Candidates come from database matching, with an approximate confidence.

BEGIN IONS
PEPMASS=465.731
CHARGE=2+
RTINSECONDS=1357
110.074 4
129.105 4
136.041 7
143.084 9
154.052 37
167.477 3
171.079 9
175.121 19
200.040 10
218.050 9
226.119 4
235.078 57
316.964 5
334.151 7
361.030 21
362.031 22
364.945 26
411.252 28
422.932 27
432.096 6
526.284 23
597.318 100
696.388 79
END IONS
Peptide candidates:
- SM[Oxidation]VADVHR, 0.99
Modified residues: oxidation on M2
Elemental formula: C37H63N13O13S
Theoretical neutral mass: 929.4389 Da
Intensity explained: 63%
Cleavages seen: 5 of 7
Neutral mass: 929.447 Da
Order not shown by the fragments: S1-M2, V6-H7
Assigned peaks: y(1) (175.121) | y(3) (411.252) | y(4) (526.284) | y(5) (597.318) | y(6) (696.388) | b(2) (235.078) | b(3) (334.151) | b(2)-CH4SO (171.079) | imm. H (110.074)

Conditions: The analysed material came from Homo sapiens. Fragmentation mode: HCD.